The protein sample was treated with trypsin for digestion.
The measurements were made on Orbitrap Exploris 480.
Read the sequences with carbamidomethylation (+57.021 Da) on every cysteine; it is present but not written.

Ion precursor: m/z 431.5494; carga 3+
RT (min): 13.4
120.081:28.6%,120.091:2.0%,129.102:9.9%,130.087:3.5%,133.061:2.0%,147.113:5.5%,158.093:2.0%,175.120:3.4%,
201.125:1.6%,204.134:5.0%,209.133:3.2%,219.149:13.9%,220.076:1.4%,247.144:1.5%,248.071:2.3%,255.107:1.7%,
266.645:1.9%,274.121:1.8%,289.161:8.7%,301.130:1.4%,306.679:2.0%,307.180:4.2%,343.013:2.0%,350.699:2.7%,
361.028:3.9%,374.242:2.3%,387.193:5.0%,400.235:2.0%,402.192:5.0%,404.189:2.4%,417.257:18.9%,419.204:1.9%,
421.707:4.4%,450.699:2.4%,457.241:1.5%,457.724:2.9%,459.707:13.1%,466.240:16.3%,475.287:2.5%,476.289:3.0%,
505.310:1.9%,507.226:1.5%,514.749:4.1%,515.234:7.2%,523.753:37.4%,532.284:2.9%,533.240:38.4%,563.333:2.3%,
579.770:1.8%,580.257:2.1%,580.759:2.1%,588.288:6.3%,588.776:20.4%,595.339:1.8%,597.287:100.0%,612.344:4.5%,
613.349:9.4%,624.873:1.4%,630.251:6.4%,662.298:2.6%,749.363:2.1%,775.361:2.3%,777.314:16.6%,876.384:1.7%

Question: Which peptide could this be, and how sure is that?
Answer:
1) VFDRNEDNRK, confident, 99%

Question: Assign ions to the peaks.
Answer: 120.081 [Imm-F], 129.102 [y1-H2O], 130.087 [y1-NH3], 147.113 [y1], 209.133 [y3^2], 219.149 [a2], 247.144 [b2], 266.645 [y4^2], 400.235 [y3-NH3], 417.257 [y3], 419.204 [int. FDR], 457.724 [y7-NH3^2], 466.240 [y7^2], 514.749 [y8-H2O^2], 515.234 [y8-NH3^2], 523.753 [y8^2], 532.284 [y4], 588.288 [y9-H2O^2], 588.776 [y9-NH3^2], 597.287 [y9^2], 876.384 [b7]